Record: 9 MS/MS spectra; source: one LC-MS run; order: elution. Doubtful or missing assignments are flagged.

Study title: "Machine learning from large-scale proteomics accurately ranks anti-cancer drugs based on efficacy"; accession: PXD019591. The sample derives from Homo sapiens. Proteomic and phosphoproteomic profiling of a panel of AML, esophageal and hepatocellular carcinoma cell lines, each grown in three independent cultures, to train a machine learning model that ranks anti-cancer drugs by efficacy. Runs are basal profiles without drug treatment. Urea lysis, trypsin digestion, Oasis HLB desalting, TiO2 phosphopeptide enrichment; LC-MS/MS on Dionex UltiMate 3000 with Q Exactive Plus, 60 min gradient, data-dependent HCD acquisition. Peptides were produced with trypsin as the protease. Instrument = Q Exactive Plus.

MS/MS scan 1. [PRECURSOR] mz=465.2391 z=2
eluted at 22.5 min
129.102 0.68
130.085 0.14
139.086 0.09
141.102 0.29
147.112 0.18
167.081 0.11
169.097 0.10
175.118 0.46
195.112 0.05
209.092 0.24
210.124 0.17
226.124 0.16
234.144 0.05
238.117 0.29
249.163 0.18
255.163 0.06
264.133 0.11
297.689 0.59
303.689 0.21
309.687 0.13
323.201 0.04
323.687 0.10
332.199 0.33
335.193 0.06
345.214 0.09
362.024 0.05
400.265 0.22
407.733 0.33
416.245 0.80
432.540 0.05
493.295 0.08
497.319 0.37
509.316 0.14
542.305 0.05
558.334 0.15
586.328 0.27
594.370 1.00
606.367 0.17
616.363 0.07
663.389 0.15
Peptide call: KSS[Phospho]LVTSK
Conf.: tentative, 50%
Next best: KS[Phospho]SLVTSK - speculative, 35%
These differ only in where the modification sits.
Protein's organism: Homo sapiens
Fragment annotation for the leading candidate:
129.102 0.68 = y_1-H2O+
130.085 0.14 = y_1-NH3+
139.086 0.09 = ?
141.102 0.29 = ?
147.112 0.18 = y_1+
167.081 0.11 = ?
169.097 0.10 = ?
175.118 0.46 = ?
195.112 0.05 = ?
209.092 0.24 = ?
210.124 0.17 = ?
226.124 0.16 = ?
234.144 0.05 = y_2+
238.117 0.29 = ?
249.163 0.18 = ?
255.163 0.06 = ?
264.133 0.11 = ?
297.689 0.59 = ?
303.689 0.21 = ?
309.687 0.13 = ?
323.201 0.04 = ?
323.687 0.10 = ?
332.199 0.33 = ?
335.193 0.06 = y_3+
345.214 0.09 = ?
362.024 0.05 = ?
400.265 0.22 = ?
407.733 0.33 = ?
416.245 0.80 = precursor-H3PO4++
432.540 0.05 = ?
493.295 0.08 = ?
497.319 0.37 = ?
509.316 0.14 = ?
542.305 0.05 = ?
558.334 0.15 = ?
586.328 0.27 = ?
594.370 1.00 = ?
606.367 0.17 = ?
616.363 0.07 = y_6-H3PO4+
663.389 0.15 = ?

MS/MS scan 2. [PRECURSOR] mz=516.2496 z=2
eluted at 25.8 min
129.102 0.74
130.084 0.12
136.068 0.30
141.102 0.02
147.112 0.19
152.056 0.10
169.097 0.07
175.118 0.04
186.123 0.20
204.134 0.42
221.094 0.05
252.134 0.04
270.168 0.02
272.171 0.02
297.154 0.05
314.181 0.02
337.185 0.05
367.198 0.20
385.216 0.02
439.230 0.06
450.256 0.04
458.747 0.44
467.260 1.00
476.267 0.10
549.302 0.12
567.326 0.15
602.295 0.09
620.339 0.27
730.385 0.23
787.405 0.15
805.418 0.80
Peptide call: KGQAS[Phospho]LYGK
Conf.: firm, 99%
Precursor error: -0.2 ppm
Protein's organism: Homo sapiens
Fragment annotation:
129.102 0.74 = y_1-H2O+
130.084 0.12 = y_1-NH3+
136.068 0.30 = ?
141.102 0.02 = ?
147.112 0.19 = y_1+
152.056 0.10 = ?
169.097 0.07 = b_2-NH3+
175.118 0.04 = ?
186.123 0.20 = b_2+
204.134 0.42 = y_2+
221.094 0.05 = ?
252.134 0.04 = ?
270.168 0.02 = ?
272.171 0.02 = ?
297.154 0.05 = b_3-NH3+
314.181 0.02 = b_3+
337.185 0.05 = ?
367.198 0.20 = y_3+
385.216 0.02 = b_4+
439.230 0.06 = ?
450.256 0.04 = ?
458.747 0.44 = ?
467.260 1.00 = precursor-H3PO4++
476.267 0.10 = ?
549.302 0.12 = y_5-H3PO4+
567.326 0.15 = b_6-H3PO4+
602.295 0.09 = ?
620.339 0.27 = y_6-H3PO4+
730.385 0.23 = b_7-H3PO4+
787.405 0.15 = b_8-H3PO4+
805.418 0.80 = y_8-H3PO4+

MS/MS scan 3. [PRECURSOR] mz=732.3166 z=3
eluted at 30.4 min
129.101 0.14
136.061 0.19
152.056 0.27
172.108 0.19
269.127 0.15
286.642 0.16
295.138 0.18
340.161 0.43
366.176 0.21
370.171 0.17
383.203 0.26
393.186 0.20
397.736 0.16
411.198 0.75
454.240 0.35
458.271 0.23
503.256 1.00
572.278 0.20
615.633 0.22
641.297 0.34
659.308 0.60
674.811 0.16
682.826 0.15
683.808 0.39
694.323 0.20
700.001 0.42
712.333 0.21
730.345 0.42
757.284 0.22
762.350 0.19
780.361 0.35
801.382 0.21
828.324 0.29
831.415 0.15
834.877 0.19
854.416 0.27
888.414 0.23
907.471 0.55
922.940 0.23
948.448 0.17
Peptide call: GGPGAAPGGASPASSSSAASS[Phospho]PSSGR
Conf.: good, 90%
Precursor error: -0.4 ppm
Protein's organism: Homo sapiens
Fragment annotation:
129.101 0.14 = ?
136.061 0.19 = ?
152.056 0.27 = ?
172.108 0.19 = ?
269.127 0.15 = b_4+
286.642 0.16 = y_6-H3PO4++
295.138 0.18 = ?
340.161 0.43 = b_5+
366.176 0.21 = ?
370.171 0.17 = PGGAS internal
383.203 0.26 = a_6+
393.186 0.20 = b_6-H2O+
397.736 0.16 = ?
411.198 0.75 = b_6+
454.240 0.35 = ?
458.271 0.23 = ?
503.256 1.00 = y_5+
572.278 0.20 = y_6-H3PO4+
615.633 0.22 = ?
641.297 0.34 = ?
659.308 0.60 = y_7-H3PO4+
674.811 0.16 = ?
682.826 0.15 = ?
683.808 0.39 = ?
694.323 0.20 = ?
700.001 0.42 = ?
712.333 0.21 = ?
730.345 0.42 = y_8-H3PO4+
757.284 0.22 = y_7+
762.350 0.19 = b_11-H2O+
780.361 0.35 = b_11+
801.382 0.21 = y_9-H3PO4+
828.324 0.29 = y_8+
831.415 0.15 = ?
834.877 0.19 = ?
854.416 0.27 = ?
888.414 0.23 = y_10-H3PO4+
907.471 0.55 = ?
922.940 0.23 = ?
948.448 0.17 = b_13+

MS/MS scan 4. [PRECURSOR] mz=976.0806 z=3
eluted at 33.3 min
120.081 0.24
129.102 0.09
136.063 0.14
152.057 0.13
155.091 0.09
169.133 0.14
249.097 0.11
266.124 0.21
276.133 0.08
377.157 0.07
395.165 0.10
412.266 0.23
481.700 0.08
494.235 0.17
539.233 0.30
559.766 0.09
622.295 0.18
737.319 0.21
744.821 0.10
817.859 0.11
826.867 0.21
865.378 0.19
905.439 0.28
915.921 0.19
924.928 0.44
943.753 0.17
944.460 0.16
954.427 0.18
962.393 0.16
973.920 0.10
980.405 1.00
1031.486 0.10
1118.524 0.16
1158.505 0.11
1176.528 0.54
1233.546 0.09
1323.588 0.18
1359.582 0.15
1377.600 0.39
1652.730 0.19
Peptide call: HQEVQDQDPVFQGSDSSGYQS[Phospho]DHKK
Conf.: firm, 98%
Precursor error: -0.1 ppm
Protein's organism: Homo sapiens
Fragment annotation:
120.081 0.24 = immonium F
129.102 0.09 = y_1-H2O+
136.063 0.14 = ?
152.057 0.13 = ?
155.091 0.09 = ?
169.133 0.14 = ?
249.097 0.11 = b_2-NH3+
266.124 0.21 = b_2+
276.133 0.08 = FQ internal
377.157 0.07 = b_3-H2O+
395.165 0.10 = b_3+
412.266 0.23 = y_3+
481.700 0.08 = b_8-H2O++
494.235 0.17 = b_4+
539.233 0.30 = b_9++
559.766 0.09 = y_10-H3PO4++
622.295 0.18 = b_5+
737.319 0.21 = b_6+
744.821 0.10 = ?
817.859 0.11 = ?
826.867 0.21 = y_15-H3PO4++
865.378 0.19 = b_7+
905.439 0.28 = ?
915.921 0.19 = ?
924.928 0.44 = y_17-H3PO4++
943.753 0.17 = ?
944.460 0.16 = y_8-H3PO4+
954.427 0.18 = ?
962.393 0.16 = b_8-H2O+
973.920 0.10 = y_17++
980.405 1.00 = b_8+
1031.486 0.10 = y_9-H3PO4+
1118.524 0.16 = y_10-H3PO4+
1158.505 0.11 = b_10-H2O+
1176.528 0.54 = b_10+
1233.546 0.09 = y_11-H3PO4+
1323.588 0.18 = b_11+
1359.582 0.15 = ?
1377.600 0.39 = y_13-H3PO4+
1652.730 0.19 = y_15-H3PO4+

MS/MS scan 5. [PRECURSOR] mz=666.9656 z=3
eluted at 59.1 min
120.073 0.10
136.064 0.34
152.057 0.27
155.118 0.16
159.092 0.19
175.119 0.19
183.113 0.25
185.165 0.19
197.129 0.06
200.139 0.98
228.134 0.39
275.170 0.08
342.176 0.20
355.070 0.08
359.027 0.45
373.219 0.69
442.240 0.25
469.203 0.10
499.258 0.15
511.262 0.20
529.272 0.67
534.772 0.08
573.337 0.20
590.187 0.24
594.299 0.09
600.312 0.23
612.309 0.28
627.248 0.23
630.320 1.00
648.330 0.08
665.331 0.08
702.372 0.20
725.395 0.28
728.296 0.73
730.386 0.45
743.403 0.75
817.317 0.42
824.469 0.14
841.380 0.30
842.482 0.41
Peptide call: NINMDNDLEVLTSS[Phospho]PTR
Conf.: good, 95%
Precursor error: -0.8 ppm
Protein's organism: Homo sapiens
Fragment annotation:
120.073 0.10 = ?
136.064 0.34 = ?
152.057 0.27 = ?
155.118 0.16 = ?
159.092 0.19 = ?
175.119 0.19 = y_1+
183.113 0.25 = ?
185.165 0.19 = ?
197.129 0.06 = ?
200.139 0.98 = a_2+
228.134 0.39 = b_2+
275.170 0.08 = ?
342.176 0.20 = b_3+
355.070 0.08 = ?
359.027 0.45 = ?
373.219 0.69 = y_3+
442.240 0.25 = y_4-H3PO4+
469.203 0.10 = ?
499.258 0.15 = ?
511.262 0.20 = ?
529.272 0.67 = y_5-H3PO4+
534.772 0.08 = ?
573.337 0.20 = ?
590.187 0.24 = ?
594.299 0.09 = ?
600.312 0.23 = y_11-H3PO4++
612.309 0.28 = ?
627.248 0.23 = y_5+
630.320 1.00 = y_6-H3PO4+
648.330 0.08 = ?
665.331 0.08 = ?
702.372 0.20 = ?
725.395 0.28 = ?
728.296 0.73 = y_6+
730.386 0.45 = ?
743.403 0.75 = y_7-H3PO4+
817.317 0.42 = b_7+
824.469 0.14 = ?
841.380 0.30 = y_7+
842.482 0.41 = ?

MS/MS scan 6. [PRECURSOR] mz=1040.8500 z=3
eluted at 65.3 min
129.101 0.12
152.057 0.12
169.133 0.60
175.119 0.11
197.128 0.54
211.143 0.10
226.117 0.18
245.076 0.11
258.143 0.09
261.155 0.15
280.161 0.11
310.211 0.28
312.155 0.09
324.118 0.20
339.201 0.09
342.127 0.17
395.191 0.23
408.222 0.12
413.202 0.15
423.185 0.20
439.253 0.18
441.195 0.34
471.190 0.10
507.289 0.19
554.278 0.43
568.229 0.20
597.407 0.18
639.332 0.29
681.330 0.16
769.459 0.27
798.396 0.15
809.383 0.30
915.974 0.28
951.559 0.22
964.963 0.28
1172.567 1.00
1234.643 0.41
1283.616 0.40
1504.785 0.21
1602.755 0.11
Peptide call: EDPVLPVLEEAPQTPVAFDHS[Phospho]PQGLVQK
Conf.: good, 90%
Precursor error: +2.1 ppm
Protein's organism: Homo sapiens
Fragment annotation:
129.101 0.12 = y_1-H2O+
152.057 0.12 = ?
169.133 0.60 = ?
175.119 0.11 = ?
197.128 0.54 = ?
211.143 0.10 = ?
226.117 0.18 = ?
245.076 0.11 = b_2+
258.143 0.09 = y_2-NH3+
261.155 0.15 = ?
280.161 0.11 = ?
310.211 0.28 = PVL internal
312.155 0.09 = DPV internal
324.118 0.20 = b_3-H2O+
339.201 0.09 = ?
342.127 0.17 = b_3+
395.191 0.23 = ?
408.222 0.12 = ?
413.202 0.15 = a_4+
423.185 0.20 = b_4-H2O+
439.253 0.18 = PVLE internal
441.195 0.34 = b_4+
471.190 0.10 = ?
507.289 0.19 = ?
554.278 0.43 = b_5+
568.229 0.20 = ?
597.407 0.18 = ?
639.332 0.29 = PVLEEA internal
681.330 0.16 = ?
769.459 0.27 = y_7+
798.396 0.15 = ?
809.383 0.30 = ?
915.974 0.28 = y_17-H3PO4++
951.559 0.22 = ?
964.963 0.28 = y_17++
1172.567 1.00 = ?
1234.643 0.41 = ?
1283.616 0.40 = ?
1504.785 0.21 = y_14-H3PO4+
1602.755 0.11 = y_14+

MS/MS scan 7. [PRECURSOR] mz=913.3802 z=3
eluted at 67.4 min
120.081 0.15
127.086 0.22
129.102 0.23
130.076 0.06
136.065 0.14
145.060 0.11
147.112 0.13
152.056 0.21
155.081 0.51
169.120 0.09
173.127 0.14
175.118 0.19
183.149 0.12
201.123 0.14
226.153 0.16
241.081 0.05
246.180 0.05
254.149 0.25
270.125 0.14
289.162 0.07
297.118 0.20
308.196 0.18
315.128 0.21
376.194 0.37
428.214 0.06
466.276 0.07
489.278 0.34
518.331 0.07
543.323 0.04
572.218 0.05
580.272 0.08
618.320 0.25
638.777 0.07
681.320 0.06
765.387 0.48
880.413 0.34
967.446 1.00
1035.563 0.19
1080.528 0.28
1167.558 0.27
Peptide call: GPVPGDLS[Phospho]QTS[Phospho]EDQSLSDFEISNR
Conf.: tentative, 55%
Next best: GPVPGDLS[Phospho]QT[Phospho]SEDQSLSDFEISNR - speculative, 25%; GPVPGDLSQT[Phospho]S[Phospho]EDQSLSDFEISNR - speculative, 15%
These differ only in where the modification sits.
Protein's organism: Homo sapiens
Fragment annotation for the leading candidate:
120.081 0.15 = immonium F
127.086 0.22 = a_2+
129.102 0.23 = ?
130.076 0.06 = ?
136.065 0.14 = ?
145.060 0.11 = ?
147.112 0.13 = ?
152.056 0.21 = ?
155.081 0.51 = b_2+
169.120 0.09 = ?
173.127 0.14 = SL-CO internal
175.118 0.19 = y_1+
183.149 0.12 = ?
201.123 0.14 = SL internal
226.153 0.16 = a_3+
241.081 0.05 = ?
246.180 0.05 = ?
254.149 0.25 = b_3+
270.125 0.14 = ?
289.162 0.07 = y_2+
297.118 0.20 = ?
308.196 0.18 = ?
315.128 0.21 = ?
376.194 0.37 = y_3+
428.214 0.06 = ?
466.276 0.07 = ?
489.278 0.34 = y_4+
518.331 0.07 = ?
543.323 0.04 = ?
572.218 0.05 = ?
580.272 0.08 = ?
618.320 0.25 = y_5+
638.777 0.07 = ?
681.320 0.06 = ?
765.387 0.48 = y_6+
880.413 0.34 = y_7+
967.446 1.00 = y_8+
1035.563 0.19 = ?
1080.528 0.28 = y_9+
1167.558 0.27 = y_10+

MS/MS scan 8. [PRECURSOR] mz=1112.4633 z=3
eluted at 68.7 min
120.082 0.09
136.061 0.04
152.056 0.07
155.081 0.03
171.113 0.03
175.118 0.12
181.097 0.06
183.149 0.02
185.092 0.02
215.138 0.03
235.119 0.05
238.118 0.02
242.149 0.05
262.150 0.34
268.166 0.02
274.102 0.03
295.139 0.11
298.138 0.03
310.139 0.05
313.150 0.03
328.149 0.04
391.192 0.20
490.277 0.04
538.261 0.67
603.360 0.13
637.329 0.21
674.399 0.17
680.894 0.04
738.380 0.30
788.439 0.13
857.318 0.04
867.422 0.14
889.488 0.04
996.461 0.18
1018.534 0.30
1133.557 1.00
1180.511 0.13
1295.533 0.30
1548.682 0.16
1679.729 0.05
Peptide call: RYGLLANTEDPTEMAS[Phospho]LDS[Phospho]DEETVFESR
Conf.: tentative, 60%
Next best: RYGLLANTEDPT[Phospho]EMASLDS[Phospho]DEETVFESR - tentative, 40%
These differ only in where the modification sits.
Protein's organism: Homo sapiens
Fragment annotation for the leading candidate:
120.082 0.09 = immonium F
136.061 0.04 = ?
152.056 0.07 = ?
155.081 0.03 = ?
171.113 0.03 = GL internal
175.118 0.12 = y_1+
181.097 0.06 = ?
183.149 0.02 = ?
185.092 0.02 = ?
215.138 0.03 = ?
235.119 0.05 = ?
238.118 0.02 = ?
242.149 0.05 = ?
262.150 0.34 = y_2+
268.166 0.02 = ?
274.102 0.03 = ?
295.139 0.11 = ?
298.138 0.03 = ?
310.139 0.05 = PTE-H2O internal
313.150 0.03 = ?
328.149 0.04 = PTE internal
391.192 0.20 = y_3+
490.277 0.04 = b_4+
538.261 0.67 = y_4+
603.360 0.13 = b_5+
637.329 0.21 = y_5+
674.399 0.17 = b_6+
680.894 0.04 = ?
738.380 0.30 = y_6+
788.439 0.13 = b_7+
857.318 0.04 = ?
867.422 0.14 = y_7+
889.488 0.04 = b_8+
996.461 0.18 = y_8+
1018.534 0.30 = b_9+
1133.557 1.00 = b_10+
1180.511 0.13 = y_10-H3PO4+
1295.533 0.30 = y_11-H3PO4+
1548.682 0.16 = ?
1679.729 0.05 = ?

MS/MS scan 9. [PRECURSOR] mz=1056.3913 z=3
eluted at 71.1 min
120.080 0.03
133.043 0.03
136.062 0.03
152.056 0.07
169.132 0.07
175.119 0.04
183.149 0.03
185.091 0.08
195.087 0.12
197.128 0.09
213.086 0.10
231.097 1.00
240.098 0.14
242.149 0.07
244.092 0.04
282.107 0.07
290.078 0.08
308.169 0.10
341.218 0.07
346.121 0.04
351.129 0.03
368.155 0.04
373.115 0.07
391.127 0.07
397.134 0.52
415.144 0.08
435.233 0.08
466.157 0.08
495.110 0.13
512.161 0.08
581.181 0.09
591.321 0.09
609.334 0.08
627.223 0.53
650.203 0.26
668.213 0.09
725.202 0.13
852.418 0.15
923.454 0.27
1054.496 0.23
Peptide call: GHLTSLQDAMC[Carbamidomethyl]ETMEQQLS[Phospho]SDPDS[Phospho]DPD
Conf.: tentative, 55%
Next best: GHLTSLQDAMC[Carbamidomethyl]ET[Phospho]MEQQLSSDPDS[Phospho]DPD - speculative, 15%; GHLTSLQDAMC[Carbamidomethyl]ETMEQQLSS[Phospho]DPDS[Phospho]DPD - speculative, 15%
These differ only in where the modification sits.
Protein's organism: Homo sapiens
Fragment annotation for the leading candidate:
120.080 0.03 = ?
133.043 0.03 = immonium C(cam)
136.062 0.03 = ?
152.056 0.07 = ?
169.132 0.07 = ?
175.119 0.04 = ?
183.149 0.03 = ?
185.091 0.08 = ?
195.087 0.12 = b_2+
197.128 0.09 = ?
213.086 0.10 = y_2-H2O+
231.097 1.00 = y_2+
240.098 0.14 = ?
242.149 0.07 = LQ internal
244.092 0.04 = QD internal
282.107 0.07 = ?
290.078 0.08 = C[Carbamidomethyl]E internal
308.169 0.10 = b_3+
341.218 0.07 = ?
346.121 0.04 = y_3+
351.129 0.03 = ?
368.155 0.04 = ?
373.115 0.07 = C[Carbamidomethyl]ET-H2O internal
391.127 0.07 = C[Carbamidomethyl]ET internal
397.134 0.52 = ?
415.144 0.08 = y_4-H3PO4+
435.233 0.08 = ?
466.157 0.08 = ?
495.110 0.13 = y_4-H2O+
512.161 0.08 = ?
581.181 0.09 = ?
591.321 0.09 = b_6-H2O+
609.334 0.08 = b_6+
627.223 0.53 = y_6-H3PO4+
650.203 0.26 = ?
668.213 0.09 = ?
725.202 0.13 = y_6+
852.418 0.15 = b_8+
923.454 0.27 = b_9+
1054.496 0.23 = b_10+